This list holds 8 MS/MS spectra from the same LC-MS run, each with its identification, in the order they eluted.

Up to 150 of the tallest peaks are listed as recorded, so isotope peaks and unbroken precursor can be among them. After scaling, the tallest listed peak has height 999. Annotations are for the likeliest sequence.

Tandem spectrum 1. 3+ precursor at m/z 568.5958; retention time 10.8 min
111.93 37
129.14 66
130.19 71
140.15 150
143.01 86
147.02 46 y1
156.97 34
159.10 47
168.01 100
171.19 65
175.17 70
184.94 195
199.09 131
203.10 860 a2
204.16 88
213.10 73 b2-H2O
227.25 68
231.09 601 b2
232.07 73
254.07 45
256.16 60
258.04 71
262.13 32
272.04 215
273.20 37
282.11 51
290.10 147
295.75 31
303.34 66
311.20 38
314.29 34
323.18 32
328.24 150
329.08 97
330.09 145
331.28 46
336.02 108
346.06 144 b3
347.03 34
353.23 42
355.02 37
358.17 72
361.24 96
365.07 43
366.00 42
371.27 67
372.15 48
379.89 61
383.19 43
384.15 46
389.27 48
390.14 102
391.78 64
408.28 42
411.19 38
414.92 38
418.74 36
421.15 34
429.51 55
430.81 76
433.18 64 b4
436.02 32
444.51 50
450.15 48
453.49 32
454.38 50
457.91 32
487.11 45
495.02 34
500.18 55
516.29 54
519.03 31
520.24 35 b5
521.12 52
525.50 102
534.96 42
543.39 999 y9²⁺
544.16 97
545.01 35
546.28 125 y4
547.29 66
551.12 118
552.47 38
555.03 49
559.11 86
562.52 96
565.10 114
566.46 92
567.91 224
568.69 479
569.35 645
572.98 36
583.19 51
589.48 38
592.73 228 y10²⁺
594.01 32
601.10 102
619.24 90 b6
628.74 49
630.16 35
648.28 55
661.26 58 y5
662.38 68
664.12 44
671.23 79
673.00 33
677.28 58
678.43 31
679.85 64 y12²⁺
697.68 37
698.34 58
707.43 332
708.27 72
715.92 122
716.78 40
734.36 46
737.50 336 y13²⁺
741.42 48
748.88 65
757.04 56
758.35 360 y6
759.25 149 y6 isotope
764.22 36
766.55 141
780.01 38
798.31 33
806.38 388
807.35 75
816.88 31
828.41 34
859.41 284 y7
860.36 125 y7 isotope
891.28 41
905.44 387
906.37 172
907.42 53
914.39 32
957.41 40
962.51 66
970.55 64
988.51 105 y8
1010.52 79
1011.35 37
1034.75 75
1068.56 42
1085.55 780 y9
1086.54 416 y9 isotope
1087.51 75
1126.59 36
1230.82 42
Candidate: TEDSSVPETPDNERK
Chance of being right: 99%
Could also be: none in contention
Modifications: none | Molecular formula: C68H110N20O31 | Share of listed intensity explained: 37% | Bond coverage: 11 of 14 | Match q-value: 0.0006

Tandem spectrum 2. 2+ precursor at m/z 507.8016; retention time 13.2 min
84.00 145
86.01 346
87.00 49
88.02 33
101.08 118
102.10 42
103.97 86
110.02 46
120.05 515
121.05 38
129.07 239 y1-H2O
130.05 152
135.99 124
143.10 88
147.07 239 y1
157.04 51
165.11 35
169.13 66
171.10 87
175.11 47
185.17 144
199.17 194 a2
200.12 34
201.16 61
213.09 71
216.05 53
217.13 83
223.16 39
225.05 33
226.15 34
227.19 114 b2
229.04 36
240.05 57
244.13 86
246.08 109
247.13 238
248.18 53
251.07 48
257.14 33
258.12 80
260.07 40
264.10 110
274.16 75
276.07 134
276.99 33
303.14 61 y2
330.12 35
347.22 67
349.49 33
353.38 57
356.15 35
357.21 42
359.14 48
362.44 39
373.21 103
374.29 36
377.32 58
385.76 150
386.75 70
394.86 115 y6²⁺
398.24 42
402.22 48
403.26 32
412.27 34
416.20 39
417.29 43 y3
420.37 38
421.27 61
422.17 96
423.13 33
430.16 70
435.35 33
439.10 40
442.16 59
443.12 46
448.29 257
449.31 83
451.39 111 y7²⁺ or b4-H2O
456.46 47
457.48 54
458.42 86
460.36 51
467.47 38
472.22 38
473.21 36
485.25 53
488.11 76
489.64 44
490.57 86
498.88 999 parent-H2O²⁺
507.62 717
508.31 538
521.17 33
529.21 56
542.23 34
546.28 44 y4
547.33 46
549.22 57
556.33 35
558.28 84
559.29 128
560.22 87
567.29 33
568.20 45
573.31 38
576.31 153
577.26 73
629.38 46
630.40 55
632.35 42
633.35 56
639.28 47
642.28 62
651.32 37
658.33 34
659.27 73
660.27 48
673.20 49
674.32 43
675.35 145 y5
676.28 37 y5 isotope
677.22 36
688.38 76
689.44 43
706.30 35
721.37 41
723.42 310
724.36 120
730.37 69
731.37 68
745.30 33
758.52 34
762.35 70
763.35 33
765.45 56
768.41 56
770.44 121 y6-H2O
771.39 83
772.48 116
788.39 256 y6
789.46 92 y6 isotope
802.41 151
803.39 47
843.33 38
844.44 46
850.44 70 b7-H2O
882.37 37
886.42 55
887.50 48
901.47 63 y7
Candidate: ILIEENRK
Chance of being right: 90%
Could also be: QDERLLLK (prob. 5%)
Modifications: none | Molecular formula: C44H79N13O14 | Share of listed intensity explained: 22% | Bond coverage: 7 of 7

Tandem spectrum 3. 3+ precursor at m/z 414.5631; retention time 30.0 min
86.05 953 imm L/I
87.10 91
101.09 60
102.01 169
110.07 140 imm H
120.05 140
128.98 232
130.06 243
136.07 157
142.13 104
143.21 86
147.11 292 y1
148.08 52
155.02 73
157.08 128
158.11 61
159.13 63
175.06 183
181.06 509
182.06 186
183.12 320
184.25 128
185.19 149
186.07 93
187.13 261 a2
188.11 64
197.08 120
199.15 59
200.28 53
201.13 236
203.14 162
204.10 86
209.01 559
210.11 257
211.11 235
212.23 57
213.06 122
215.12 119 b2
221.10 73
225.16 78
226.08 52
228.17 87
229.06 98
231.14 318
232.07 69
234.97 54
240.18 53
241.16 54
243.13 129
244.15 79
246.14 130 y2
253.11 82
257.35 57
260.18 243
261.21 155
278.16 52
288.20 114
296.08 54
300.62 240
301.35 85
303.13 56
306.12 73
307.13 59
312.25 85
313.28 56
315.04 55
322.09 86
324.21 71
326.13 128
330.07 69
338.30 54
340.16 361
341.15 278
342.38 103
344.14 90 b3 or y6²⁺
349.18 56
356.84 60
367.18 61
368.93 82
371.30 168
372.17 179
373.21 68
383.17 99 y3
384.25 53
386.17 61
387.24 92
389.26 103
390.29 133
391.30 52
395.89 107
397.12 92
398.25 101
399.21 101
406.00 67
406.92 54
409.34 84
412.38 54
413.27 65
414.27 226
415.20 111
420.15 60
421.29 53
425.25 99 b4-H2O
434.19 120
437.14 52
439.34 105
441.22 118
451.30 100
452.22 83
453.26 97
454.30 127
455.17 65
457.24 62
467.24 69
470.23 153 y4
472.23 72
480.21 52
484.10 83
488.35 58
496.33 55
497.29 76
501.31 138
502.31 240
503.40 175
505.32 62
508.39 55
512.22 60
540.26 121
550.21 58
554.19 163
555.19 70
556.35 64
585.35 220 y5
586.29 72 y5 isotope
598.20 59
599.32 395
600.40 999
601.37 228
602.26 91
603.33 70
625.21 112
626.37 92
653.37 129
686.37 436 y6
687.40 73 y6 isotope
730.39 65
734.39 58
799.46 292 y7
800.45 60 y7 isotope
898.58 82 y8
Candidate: LTEVLTDSHVK
Chance of being right: 90%
Could also be: none in contention
Modifications: none | Molecular formula: C54H92N14O19 | Share of listed intensity explained: 18% | Bond coverage: 9 of 10

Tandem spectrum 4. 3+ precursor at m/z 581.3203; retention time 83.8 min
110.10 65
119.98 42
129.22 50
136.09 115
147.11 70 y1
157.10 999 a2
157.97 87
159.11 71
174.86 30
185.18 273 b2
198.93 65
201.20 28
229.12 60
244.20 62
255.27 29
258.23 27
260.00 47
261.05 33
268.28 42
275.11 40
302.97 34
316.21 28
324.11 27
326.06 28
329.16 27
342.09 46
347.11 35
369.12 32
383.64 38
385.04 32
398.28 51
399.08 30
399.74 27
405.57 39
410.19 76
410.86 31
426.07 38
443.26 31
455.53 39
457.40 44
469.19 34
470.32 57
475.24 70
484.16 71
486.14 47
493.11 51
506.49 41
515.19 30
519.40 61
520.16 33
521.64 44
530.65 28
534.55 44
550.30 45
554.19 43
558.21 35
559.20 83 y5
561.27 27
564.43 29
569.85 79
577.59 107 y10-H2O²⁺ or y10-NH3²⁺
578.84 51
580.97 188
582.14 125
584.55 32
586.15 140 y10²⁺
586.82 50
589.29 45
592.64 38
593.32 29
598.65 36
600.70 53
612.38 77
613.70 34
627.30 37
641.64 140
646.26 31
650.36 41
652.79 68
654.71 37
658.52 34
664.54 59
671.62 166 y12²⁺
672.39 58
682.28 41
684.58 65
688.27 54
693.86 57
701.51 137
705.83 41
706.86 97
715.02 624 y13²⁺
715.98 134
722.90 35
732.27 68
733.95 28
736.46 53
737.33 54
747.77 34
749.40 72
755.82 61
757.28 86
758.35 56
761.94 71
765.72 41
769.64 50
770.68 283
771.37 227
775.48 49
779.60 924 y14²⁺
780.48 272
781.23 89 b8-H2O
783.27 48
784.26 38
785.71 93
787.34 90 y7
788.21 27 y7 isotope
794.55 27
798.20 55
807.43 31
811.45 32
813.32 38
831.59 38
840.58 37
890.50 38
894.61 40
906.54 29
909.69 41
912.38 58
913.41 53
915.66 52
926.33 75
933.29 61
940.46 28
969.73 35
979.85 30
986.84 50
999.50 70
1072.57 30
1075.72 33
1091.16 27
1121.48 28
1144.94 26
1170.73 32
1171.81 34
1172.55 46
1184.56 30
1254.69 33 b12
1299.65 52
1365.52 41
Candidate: AIESGILDRDLANNLK
Chance of being right: 99%
Could also be: none in contention
Modifications: none | Molecular formula: C74H128N22O26 | Share of listed intensity explained: 33% | Bond coverage: 8 of 15 | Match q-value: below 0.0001

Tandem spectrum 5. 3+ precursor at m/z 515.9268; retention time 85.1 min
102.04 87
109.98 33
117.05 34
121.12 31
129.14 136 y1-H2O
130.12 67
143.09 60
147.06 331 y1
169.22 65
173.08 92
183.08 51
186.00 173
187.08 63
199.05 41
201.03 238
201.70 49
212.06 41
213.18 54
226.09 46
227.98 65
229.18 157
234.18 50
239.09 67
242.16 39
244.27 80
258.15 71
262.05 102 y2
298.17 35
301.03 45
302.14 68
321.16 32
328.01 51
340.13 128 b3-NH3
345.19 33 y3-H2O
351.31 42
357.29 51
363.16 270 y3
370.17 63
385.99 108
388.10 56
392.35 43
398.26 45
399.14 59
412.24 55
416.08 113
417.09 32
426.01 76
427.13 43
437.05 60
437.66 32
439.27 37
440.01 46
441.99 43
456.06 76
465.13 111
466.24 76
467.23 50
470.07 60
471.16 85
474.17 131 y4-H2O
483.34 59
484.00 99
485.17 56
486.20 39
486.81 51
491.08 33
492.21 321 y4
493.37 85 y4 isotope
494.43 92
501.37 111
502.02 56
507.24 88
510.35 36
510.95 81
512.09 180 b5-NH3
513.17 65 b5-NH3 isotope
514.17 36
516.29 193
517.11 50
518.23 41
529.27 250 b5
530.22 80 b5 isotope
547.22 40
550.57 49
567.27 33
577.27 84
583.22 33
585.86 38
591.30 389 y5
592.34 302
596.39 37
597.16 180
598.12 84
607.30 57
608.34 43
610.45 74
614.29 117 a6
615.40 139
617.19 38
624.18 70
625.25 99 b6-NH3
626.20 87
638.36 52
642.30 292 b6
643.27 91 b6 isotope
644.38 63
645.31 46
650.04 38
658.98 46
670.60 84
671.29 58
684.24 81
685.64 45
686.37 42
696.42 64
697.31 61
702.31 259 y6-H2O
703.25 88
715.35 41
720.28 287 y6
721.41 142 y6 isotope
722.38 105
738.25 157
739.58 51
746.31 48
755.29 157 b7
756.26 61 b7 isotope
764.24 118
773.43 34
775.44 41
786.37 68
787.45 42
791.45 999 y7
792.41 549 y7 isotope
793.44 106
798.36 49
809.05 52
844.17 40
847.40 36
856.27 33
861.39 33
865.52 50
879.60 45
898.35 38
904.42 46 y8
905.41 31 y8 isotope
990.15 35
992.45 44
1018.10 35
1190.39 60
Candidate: INEGDLIAEVETDK
Chance of being right: 99%
Could also be: none in contention
Modifications: none | Molecular formula: C65H108N16O27 | Share of listed intensity explained: 41% | Bond coverage: 9 of 13 | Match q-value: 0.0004

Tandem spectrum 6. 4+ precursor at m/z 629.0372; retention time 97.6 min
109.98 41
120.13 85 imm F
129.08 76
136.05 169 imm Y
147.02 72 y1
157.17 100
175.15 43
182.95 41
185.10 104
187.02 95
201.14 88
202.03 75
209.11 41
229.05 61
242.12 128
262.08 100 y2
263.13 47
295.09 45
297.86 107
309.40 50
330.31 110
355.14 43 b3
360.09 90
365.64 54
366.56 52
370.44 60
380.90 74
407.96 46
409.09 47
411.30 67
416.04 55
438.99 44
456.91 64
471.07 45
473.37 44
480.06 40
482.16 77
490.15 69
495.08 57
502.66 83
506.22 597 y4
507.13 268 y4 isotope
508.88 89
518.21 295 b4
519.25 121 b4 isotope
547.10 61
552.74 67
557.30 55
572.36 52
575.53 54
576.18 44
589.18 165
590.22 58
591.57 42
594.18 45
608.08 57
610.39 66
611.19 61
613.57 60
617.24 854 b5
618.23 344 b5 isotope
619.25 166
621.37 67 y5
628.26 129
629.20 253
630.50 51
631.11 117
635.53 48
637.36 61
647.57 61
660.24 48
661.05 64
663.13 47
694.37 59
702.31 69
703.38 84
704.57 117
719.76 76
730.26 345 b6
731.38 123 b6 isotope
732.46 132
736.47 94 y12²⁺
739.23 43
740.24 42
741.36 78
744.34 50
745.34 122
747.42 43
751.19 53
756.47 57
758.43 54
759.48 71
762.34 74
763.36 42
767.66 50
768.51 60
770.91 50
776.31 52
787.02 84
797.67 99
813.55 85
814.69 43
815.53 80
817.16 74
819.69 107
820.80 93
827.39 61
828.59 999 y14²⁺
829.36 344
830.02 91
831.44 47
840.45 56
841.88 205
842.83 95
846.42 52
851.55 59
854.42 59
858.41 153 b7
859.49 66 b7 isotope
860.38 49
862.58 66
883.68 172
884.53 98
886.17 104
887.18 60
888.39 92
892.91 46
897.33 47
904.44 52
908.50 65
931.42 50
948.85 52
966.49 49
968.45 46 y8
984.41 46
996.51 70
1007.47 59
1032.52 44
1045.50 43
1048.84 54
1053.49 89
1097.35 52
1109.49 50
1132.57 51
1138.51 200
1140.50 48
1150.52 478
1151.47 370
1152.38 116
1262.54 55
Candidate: HC[+57.0215]GYVLQPSTMRDEAFDPFDK
Chance of being right: 99%
Could also be: none in contention
Modifications: carbamidomethylation on C2 | Molecular formula: C110H161N29O35S2 | Share of listed intensity explained: 32% | Bond coverage: 11 of 20 | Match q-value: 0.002

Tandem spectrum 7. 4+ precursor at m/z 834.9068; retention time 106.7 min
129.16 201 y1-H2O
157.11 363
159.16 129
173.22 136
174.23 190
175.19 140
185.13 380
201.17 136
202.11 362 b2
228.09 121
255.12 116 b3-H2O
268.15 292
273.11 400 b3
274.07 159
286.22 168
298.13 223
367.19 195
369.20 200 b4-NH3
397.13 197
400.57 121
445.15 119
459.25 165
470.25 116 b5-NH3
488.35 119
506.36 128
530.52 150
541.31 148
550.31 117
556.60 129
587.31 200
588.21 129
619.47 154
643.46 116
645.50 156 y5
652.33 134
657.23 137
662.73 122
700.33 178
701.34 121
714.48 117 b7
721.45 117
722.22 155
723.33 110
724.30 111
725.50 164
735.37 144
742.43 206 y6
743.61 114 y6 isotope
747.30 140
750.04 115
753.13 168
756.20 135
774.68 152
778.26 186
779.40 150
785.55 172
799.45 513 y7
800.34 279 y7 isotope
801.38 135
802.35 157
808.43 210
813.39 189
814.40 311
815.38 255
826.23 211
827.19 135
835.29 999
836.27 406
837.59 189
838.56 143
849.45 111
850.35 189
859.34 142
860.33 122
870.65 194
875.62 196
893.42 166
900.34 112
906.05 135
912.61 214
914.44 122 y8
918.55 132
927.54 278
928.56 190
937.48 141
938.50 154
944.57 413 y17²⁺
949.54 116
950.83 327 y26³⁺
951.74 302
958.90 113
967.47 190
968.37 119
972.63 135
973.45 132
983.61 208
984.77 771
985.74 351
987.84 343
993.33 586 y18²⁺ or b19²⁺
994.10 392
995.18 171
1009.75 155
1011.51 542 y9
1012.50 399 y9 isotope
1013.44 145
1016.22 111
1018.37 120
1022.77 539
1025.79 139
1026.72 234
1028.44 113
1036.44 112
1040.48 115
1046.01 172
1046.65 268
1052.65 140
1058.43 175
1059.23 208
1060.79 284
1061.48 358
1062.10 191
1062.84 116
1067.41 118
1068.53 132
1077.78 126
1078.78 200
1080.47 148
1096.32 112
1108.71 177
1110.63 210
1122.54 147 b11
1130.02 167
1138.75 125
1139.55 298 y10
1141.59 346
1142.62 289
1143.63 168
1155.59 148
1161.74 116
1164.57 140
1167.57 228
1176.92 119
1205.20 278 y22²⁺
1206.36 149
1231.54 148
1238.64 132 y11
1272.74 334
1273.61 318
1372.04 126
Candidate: NSALTVQDVGHVMPGGMMC[+57.0215]IVKPDGPPQLC[+57.0215]K
Chance of being right: 99%
Could also be: none in contention
Modifications: carbamidomethylation on C19 and carbamidomethylation on C30 | Molecular formula: C141H234N40O43S5 | Share of listed intensity explained: 20% | Bond coverage: 14 of 30 | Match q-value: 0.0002

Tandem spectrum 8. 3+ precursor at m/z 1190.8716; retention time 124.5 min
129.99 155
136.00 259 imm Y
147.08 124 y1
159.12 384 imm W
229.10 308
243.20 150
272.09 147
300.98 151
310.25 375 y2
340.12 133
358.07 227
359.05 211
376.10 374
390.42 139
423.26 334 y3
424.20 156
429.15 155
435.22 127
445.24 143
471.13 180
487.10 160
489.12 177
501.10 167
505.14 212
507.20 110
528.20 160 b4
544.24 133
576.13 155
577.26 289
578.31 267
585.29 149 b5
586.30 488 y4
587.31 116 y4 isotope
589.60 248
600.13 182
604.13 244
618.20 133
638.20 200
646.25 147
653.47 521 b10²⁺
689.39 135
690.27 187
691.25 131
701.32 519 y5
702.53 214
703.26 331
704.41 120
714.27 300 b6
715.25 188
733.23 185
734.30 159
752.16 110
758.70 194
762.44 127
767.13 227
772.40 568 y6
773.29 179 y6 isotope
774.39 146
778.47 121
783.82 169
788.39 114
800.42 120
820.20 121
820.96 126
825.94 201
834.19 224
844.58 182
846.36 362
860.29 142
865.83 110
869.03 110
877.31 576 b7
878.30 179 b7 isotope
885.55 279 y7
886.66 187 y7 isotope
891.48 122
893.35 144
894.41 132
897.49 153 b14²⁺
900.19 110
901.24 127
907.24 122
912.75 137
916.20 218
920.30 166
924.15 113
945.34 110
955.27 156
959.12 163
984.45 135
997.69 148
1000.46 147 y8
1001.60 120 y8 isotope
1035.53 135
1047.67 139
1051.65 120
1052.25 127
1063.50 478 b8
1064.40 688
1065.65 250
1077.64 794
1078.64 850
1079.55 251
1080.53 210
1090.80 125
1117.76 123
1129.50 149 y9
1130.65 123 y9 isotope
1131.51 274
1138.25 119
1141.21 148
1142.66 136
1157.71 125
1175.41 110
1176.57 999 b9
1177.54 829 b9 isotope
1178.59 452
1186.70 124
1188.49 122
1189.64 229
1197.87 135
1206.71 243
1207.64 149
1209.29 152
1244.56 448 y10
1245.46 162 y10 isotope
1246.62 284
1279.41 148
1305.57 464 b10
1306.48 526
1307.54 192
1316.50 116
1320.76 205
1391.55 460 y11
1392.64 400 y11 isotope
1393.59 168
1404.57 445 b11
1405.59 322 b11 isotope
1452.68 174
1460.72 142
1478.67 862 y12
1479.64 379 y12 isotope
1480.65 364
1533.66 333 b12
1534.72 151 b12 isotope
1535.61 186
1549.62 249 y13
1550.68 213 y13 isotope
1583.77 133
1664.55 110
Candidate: HYNLGEYWIEVEMEDLASFDEDLADYLYK
Chance of being right: 99%
Could also be: none in contention
Modifications: none | Molecular formula: C164H228N34O54S | Share of listed intensity explained: 39% | Bond coverage: 23 of 28 | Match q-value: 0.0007

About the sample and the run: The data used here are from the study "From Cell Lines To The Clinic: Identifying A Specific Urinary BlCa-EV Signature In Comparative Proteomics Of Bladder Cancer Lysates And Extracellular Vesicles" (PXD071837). The sample originates from Homo sapiens. The protease used was trypsin. Which instrument and fragmentation? Orbitrap Eclipse and HCD. Fragments were measured at unit resolution, so match them within 0.5 m/z.